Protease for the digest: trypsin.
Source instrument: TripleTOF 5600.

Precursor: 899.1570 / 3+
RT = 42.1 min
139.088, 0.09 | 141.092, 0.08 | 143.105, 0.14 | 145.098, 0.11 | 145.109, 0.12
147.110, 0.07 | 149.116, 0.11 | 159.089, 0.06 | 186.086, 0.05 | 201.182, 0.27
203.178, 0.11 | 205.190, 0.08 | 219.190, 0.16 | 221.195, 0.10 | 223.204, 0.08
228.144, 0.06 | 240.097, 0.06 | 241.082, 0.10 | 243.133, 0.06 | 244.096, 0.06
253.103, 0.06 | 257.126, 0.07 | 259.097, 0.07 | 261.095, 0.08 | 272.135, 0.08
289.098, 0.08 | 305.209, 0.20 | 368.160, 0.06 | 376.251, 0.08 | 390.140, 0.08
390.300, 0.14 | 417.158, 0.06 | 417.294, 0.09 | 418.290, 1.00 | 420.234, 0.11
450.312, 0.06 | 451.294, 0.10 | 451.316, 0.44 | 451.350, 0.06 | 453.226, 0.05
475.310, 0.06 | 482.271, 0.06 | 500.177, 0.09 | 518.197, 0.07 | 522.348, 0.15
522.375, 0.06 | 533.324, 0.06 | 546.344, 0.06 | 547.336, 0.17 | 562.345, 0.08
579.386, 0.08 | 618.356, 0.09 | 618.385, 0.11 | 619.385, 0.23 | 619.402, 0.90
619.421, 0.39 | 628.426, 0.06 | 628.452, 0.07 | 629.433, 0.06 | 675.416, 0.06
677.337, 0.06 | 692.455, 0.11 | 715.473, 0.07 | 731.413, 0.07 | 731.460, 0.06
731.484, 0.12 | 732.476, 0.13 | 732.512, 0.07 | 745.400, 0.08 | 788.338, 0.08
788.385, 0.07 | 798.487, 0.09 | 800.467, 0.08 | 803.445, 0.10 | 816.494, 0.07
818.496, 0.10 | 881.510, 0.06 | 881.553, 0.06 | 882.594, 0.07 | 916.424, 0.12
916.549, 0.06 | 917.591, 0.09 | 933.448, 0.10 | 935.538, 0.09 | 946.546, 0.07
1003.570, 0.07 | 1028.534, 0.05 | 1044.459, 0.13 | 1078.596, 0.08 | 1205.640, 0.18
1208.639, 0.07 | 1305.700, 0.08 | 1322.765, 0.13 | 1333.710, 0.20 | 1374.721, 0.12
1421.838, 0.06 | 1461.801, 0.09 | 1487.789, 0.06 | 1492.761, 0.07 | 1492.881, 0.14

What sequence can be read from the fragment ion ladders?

From precursor m/z 899.1570 and charge 3+, the neutral mass comes to 2694.449 Da.

Take water plus a proton (19.018) as the start and read the y series from the C-terminus:
y1 451.316: +432.298 = K(+304.21)
y2 579.386: +128.070 = Q
y3 692.455: +113.069 = L/I
y5 935.538: +243.083 = possibly D + Q, or E + N, or G + W
y7 1208.639: +273.101 = possibly C(+57.02) + L/I, or S + W
Interval from the last y ion to the full peptide (MH+): 1486.82 = an open gap

The b ladder begins at 1.007 (a proton) and is read from the N-terminus:
b1 418.290: +417.283 = L/I with the terminal +304.21
b2 547.336: +129.046 = E
b3 618.385: +71.049 = A
b4 731.460: +113.075 = L/I
b5 818.496: +87.036 = S
b6 946.546: +128.050 = Q
b7 1003.570: +57.024 = G
b(n) 1374.721: +371.151 = an open gap
b(n) 1487.789: +113.068 = L/I

These steps get as far as (+304.21)-LEALSQG[gap 371.151]L[gap 273.101][gap 243.083]LQK(+304.21), leaving the gaps open. Any L could be I.

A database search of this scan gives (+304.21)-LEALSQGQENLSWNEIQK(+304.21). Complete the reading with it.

371.151 = QEN (calculated 371.144)
273.101 = SW (calculated 273.111)
243.083 = NE (calculated 243.086)
Whole peptide: calculated 2694.444 Da, measured 2694.449.

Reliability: 0.99
Peak labels:
451.316 → y1+
579.386 → y2+
692.455 → y3+
935.538 → y5+
1208.639 → y7+
418.290 → b1+
547.336 → b2+
618.385 → b3+
731.460 → b4+
818.496 → b5+
946.546 → b6+
1003.570 → b7+
1374.721 → b10+
1487.789 → b11+
562.345 → y2-NH3+
800.467 → b5-H2O+
390.300 → a1+
159.089 → imm(W)
305.209 → whole tag